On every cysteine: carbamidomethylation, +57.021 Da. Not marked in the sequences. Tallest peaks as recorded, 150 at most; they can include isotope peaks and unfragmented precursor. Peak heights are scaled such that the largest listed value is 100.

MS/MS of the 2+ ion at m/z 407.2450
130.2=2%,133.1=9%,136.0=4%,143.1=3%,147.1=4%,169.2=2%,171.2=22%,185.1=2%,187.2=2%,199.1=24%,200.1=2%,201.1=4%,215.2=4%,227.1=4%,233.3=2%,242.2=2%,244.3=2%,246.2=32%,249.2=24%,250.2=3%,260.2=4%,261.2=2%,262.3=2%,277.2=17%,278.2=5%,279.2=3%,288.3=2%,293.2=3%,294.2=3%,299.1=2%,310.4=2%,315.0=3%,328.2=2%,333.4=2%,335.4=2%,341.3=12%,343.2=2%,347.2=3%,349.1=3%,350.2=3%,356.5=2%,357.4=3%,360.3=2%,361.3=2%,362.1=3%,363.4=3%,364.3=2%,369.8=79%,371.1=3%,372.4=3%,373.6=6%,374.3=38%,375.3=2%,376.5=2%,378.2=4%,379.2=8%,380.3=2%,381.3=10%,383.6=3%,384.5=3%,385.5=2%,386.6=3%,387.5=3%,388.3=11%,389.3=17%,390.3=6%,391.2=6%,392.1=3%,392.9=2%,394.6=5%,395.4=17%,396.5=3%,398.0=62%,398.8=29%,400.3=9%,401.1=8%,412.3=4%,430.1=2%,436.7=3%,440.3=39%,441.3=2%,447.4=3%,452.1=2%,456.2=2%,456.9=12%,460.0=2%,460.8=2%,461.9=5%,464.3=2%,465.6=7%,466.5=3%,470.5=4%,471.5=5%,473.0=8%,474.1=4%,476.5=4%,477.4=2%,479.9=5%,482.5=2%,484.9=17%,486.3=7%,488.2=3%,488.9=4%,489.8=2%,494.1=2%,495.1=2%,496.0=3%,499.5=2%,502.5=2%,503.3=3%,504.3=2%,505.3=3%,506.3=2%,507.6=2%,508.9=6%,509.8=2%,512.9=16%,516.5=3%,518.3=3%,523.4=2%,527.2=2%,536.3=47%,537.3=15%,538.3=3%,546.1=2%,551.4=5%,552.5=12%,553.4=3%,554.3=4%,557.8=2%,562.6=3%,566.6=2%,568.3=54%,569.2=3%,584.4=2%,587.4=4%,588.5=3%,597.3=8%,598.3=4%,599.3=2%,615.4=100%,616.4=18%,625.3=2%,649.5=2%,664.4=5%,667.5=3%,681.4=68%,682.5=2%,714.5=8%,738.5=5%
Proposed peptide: IINVQIGG
Confidence: 99%
Elemental formula: C36H64N10O11 | Calculated monoisotopic mass: 812.4756 Da | Neutral mass: 812.475 Da | Stretches of unproven order: none
Fragment ions: 133.1 [y2]; 199.1 [a2]; 227.1 [b2]; 246.2 [y3]; 341.3 [b3]; 374.3 [y4]; 375.3 [y4 isotope]; 398.0 [p-H2O 2+]; 440.3 [b4]; 441.3 [b4 isotope]; 568.3 [b5]; 569.2 [b5 isotope]; 587.4 [y6]; 681.4 [b6]; 682.5 [b6 isotope]; 738.5 [b7]

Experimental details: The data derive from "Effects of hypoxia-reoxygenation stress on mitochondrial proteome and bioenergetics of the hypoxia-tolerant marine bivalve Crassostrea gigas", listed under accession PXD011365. organism=Magallana gigas. Experimental condition: material: gill mitochondria; extract: phosphoprotein-enriched mitochondrial proteins. Proteolysis was carried out with trypsin. Fragmentation | CID. Expect fragment mass errors of up to 0.5 m/z.